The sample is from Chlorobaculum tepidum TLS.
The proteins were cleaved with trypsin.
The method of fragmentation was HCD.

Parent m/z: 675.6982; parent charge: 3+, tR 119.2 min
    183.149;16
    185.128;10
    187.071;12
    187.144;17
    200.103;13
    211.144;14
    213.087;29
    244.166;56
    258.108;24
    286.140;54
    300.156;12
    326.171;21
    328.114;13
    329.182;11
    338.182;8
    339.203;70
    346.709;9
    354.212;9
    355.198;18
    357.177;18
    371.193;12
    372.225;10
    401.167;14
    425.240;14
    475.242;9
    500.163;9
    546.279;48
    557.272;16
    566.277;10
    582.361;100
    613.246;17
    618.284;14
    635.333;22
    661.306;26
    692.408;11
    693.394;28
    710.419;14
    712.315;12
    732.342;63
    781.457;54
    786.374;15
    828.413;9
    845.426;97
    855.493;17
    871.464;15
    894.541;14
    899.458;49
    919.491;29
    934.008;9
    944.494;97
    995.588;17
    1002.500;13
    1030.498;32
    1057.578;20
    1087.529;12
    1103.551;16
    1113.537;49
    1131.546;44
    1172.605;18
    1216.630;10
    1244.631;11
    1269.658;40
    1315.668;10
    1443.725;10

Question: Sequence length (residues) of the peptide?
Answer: 19 residues long.

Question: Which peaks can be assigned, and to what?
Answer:
y5	582.361
QPL internal	339.203
y2	244.166
y7	781.457
b9	899.458
b11-H2O	1113.537
b11	1131.546
b10	1030.498
y6-NH3	693.394
y3-NH3	355.198
y9	995.588
a11	1103.551
b11-H2O++	557.272
a9	871.464
b8	786.374
y8	894.541
b6	618.284
y6	710.419
a10	1002.500
b12	1244.631
y3	372.225
a12	1216.630
b13	1315.668
b14	1443.725
b11++	566.277
y3-H2O	354.212
y17++	934.008

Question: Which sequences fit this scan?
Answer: ASSESRPALMTIAQPLQPK
Estimated confidence: 0.99
Other possibilities: none
Probable second peptide in the scan: VADALGDDPDIVIADAHYR/3 at m/z 676.00, with b3 286.140, y2 338.182, b4 357.177, y3 475.242, y4 546.279, y5 661.306, y6 732.342, y7 845.426, y8 944.494, y9 1057.578, y10 1172.605, y11 1269.658